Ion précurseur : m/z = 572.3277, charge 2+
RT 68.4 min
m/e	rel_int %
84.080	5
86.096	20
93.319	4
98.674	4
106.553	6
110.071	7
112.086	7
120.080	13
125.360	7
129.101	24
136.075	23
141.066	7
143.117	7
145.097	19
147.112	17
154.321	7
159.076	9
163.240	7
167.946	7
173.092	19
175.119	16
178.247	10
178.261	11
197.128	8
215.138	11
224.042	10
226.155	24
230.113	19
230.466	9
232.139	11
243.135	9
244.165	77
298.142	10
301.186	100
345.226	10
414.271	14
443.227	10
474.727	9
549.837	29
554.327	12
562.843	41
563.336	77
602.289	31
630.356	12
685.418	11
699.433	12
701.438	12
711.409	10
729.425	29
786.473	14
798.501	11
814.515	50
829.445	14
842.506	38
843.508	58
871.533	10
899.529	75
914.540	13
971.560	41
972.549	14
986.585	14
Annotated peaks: 843.508 (y8) | 971.560 (y10) | 86.096 (Imm-L/I) | 173.092 (b2) | 145.097 (a2) | 230.113 (b3) | 175.119 (y1) | 786.473 (y7) | 914.540 (y9) | 232.139 (y2) | 345.226 (y3) | 112.086 (Imm-R-NH3)
Candidate sequences:
#1 TAGAGSQIIIGR (prob. 99%)
Theoretical neutral mass: 1142.6408 Da
Explained intensity: 20%
Backbone bonds with an ion: 7 of 11
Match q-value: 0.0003
Neutral mass: 1142.641 Da
Residues the ladder does not order: T1-A2, S6-I9

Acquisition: Conditions of this sample: organism: Saccharomyces cerevisiae. Peptides were generated by digestion with trypsin. Peptides were fragmented with HCD.